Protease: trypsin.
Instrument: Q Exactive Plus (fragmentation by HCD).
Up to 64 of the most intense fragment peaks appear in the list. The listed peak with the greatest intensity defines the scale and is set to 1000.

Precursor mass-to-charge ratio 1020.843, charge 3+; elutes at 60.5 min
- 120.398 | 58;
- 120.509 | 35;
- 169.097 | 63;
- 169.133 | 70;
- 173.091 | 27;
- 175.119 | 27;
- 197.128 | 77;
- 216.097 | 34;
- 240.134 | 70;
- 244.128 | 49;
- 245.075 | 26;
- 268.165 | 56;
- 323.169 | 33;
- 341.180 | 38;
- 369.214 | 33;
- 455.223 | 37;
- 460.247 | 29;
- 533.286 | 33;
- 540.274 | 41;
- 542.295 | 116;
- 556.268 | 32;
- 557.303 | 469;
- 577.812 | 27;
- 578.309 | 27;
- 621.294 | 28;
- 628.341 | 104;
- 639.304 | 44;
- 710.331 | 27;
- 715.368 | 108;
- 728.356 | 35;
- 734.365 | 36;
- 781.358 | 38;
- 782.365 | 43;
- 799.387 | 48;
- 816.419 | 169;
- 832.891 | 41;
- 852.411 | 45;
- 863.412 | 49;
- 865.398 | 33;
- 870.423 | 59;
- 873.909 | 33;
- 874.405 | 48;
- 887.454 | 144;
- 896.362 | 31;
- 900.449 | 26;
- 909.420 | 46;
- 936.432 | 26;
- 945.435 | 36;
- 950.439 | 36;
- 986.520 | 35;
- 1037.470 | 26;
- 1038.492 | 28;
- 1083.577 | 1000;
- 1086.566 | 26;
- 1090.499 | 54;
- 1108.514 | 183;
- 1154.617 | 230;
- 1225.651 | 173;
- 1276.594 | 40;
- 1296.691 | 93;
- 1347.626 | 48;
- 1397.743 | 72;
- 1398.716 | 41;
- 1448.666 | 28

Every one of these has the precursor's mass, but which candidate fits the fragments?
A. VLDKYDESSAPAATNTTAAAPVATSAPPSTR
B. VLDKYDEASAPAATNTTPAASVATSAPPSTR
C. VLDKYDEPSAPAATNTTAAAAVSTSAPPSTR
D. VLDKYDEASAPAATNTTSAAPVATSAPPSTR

A fits best. The number of matched b and y ions is 23 for A, 10 for B, 8 for C and 15 for D.

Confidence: 99%
Peak labels: 175.12 [y1+] | 460.25 [y4+] | 557.30 [y5+] | 628.34 [y6+] | 715.37 [y7+] | 816.42 [y8+] | 887.45 [y9+] | 986.52 [y10+] | 1083.58 [y11+] | 542.30 [y11++] | 1154.62 [y12+] | 577.81 [y12++] | 1225.65 [y13+] | 1296.69 [y14+] | 1397.74 [y15+] | 734.37 [b6+] | 863.41 [b7+] | 950.44 [b8+] | 1037.47 [b9+] | 1108.51 [b10+] | 1276.59 [b12+] | 1347.63 [b13+] | 1448.67 [b14+] | 540.27 [y5-NH3+] | 799.39 [y8-NH3+] | 870.42 [y9-NH3+] | 533.29 [y11-H2O++] | 1090.50 [b10-H2O+] | 873.91 [b17-H2O++] | 874.41 [b17-NH3++] | 909.42 [b18-H2O++] | 945.44 [b19-NH3++] | 169.10 [internal AP] | 169.13 [internal PV-CO] | 173.09 [internal AT] | 197.13 [internal PV] | 216.10 [internal TN] | 240.13 [internal APA] | 244.13 [internal DK] | 245.08 [internal DE] | 268.17 [internal APV] | 341.18 [internal PAAT] | 369.21 [internal PVAT] | 455.22 [internal PAATN] | 556.27 [internal PAATNT] | 578.31 [y12++ isotope]